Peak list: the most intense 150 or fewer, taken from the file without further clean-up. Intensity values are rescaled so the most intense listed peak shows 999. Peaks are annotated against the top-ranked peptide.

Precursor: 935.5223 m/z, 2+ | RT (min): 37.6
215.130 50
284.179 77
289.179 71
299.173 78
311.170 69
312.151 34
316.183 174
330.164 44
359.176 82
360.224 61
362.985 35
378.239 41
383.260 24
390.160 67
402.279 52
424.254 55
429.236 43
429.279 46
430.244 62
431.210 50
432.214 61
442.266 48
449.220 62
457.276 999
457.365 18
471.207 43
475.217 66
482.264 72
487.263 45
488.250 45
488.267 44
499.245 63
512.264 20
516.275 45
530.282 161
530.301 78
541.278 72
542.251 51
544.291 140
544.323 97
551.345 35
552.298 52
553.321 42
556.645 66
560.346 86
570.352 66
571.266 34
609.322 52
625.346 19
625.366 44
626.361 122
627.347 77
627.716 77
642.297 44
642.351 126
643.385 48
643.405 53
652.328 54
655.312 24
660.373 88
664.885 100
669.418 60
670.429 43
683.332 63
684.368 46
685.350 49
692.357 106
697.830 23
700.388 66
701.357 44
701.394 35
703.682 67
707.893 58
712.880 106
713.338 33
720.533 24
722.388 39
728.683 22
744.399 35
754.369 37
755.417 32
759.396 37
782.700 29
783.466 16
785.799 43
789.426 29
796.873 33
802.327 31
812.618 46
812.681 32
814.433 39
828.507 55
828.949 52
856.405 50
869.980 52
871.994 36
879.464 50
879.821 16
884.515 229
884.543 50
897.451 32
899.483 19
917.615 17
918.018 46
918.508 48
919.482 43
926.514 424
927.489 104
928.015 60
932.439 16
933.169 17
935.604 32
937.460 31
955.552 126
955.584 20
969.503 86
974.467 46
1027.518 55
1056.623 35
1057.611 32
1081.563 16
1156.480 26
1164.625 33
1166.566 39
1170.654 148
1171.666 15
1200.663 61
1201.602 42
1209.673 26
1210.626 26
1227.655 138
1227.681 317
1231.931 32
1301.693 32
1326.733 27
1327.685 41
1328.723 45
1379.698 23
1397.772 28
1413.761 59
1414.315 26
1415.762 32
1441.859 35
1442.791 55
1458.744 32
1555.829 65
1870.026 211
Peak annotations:
360.22	y4
457.28	y5
570.35	y6
669.42	y7
783.47	y8
884.52	y9
955.55	y10
1056.62	y11
1170.65	y12
1227.68	y13
1326.73	y14
316.18	b3
429.28	b4
544.29	b5
700.39	b7
814.43	b8
1201.60	b12
1413.76	b14
1209.67	y13-H2O
1210.63	y13-NH3
712.88	y15-NH3 2+
869.98	y18-H2O 2+
625.37	b6-H2O
897.45	b9-H2O
969.50	b10-NH3
926.51	prec-H2O 2+
1870.03	prec
311.17	int(PAAA)
330.16	int(TID)
424.25	int(NVIP)
429.24	int(TIDV)
431.21	int(TTID)
701.39	b7 iso1
1171.67	y12 iso1
Candidate: ITTIDVGNTATNVIPAAAK
ID confidence: near certain
Elemental formula: C81H140N22O28
Precursor mass error: +5.0 ppm
Backbone bonds with an ion: 13 of 18
Source protein: Succinyl-diaminopimelate desuccinylase (dapE, B8GYE7)
Residues: 238-256
Species: Caulobacter vibrioides
Cleavage: one end was not made by the enzyme
Residues whose order the peaks leave open: I1-T3, A16-K19

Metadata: Species: Caulobacter vibrioides NA1000. Sample conditions: strain: NA1000; medium: PYE. The peptides result from digestion with trypsin. MS/MS acquired on timsTOF Pro.